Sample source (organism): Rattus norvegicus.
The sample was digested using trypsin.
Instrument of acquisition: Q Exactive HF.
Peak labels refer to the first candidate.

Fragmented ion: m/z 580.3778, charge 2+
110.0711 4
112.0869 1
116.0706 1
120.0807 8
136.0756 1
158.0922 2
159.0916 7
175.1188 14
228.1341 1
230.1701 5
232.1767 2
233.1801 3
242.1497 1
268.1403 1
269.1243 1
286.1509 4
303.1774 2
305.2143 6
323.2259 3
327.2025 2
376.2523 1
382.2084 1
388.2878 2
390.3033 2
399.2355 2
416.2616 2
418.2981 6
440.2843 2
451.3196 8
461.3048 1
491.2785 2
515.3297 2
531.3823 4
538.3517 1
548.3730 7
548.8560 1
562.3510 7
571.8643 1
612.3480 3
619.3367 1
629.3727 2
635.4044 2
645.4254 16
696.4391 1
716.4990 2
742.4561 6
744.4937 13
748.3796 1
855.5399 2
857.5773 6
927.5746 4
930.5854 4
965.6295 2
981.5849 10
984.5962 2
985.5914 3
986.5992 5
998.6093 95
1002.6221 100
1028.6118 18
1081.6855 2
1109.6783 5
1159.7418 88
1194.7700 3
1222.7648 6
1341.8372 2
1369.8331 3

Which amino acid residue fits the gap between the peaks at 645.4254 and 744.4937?
The observed gap, 99.0683, agrees with the residue mass of valine (V), 99.0684.

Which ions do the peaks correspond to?
1159.7418 is parent | 645.4254 is b(3) | 175.1188 is y(1) | 744.4937 is b(4) | 305.2143 is intact tag | 418.2981 is b(1) | 857.5773 is b(5) | 742.4561 is y(6) | 531.3823 is b(2) | 286.1509 is y(2)-NH3 | 612.3480 is y(5)-NH3 | 629.3727 is y(5) | 399.2355 is y(3)-NH3 | 716.4990 is a(4) | 390.3033 is a(1) | 303.1774 is y(2) | 416.2616 is y(3) | 158.0922 is y(1)-NH3 | 515.3297 is y(4) | 112.0869 is immonium R-NH3 | 571.8643 is parent-NH3(2+)

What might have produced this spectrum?
[+304.2071]-LLNVLQR
Conf.: 99%
Likely co-fragmented peptide: [+304.2071]-LK[+304.2071]DGSLFWQSPK[+304.2071] (4+, m/z 580.35): 451.3196 is y(1) | 548.3730 is y(2) | 635.4044 is y(3) | 965.6295 is b(3) | 1109.6783 is b(5) | 1222.7648 is b(6) | 1369.8331 is b(7)